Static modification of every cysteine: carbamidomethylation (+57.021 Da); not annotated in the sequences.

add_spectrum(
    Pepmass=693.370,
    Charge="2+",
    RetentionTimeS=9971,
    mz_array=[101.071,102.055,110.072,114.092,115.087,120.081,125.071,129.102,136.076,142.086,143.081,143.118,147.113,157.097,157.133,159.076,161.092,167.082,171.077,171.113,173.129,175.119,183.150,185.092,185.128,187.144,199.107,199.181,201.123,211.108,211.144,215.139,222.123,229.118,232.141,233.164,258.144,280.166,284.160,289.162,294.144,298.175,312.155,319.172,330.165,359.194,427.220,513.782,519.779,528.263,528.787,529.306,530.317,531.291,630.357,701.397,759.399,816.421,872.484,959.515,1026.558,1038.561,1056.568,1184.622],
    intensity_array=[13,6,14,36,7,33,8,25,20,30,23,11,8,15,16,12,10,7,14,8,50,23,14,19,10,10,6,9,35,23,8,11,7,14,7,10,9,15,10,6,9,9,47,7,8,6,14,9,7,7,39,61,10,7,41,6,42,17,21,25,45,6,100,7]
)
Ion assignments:
1056.57: y10
529.31: y5
312.16: b3-18
759.40: y7
630.36: y6
528.79: y10^2+
114.09: a1
201.12: a2
142.09: b1
959.52: y9
211.11: b2-18
175.12: y1
872.48: y8
185.09: PS internal
157.10: PS-28 internal
280.17: PSL-18 internal
183.15: PL-28 internal
229.12: b2
427.22: b4
258.14: LSG internal
298.18: PSL internal
211.14: PL internal
171.11: TP-28 internal
330.17: b3
167.08: PS-18 internal
528.26: PSLET internal
232.14: y2
319.17: y3
519.78: y10-18^2+
1038.56: y10-18
199.11: TP internal
102.06: imm. E
Top candidate: [Acetyl]-VSTPSLETPLSGR [almost certain]
Mods: acetylation on the N-terminus; Backbone bonds with an ion: 11 of 12; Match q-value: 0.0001; Measured neutral mass: 1384.725 Da

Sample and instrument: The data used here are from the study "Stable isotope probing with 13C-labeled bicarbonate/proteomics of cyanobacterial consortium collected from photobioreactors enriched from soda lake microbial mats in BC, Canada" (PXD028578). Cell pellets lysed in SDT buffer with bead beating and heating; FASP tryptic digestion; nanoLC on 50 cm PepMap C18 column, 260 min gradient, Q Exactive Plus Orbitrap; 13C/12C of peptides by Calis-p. Peptides were produced with trypsin as the protease. The data were collected using HCD fragmentation.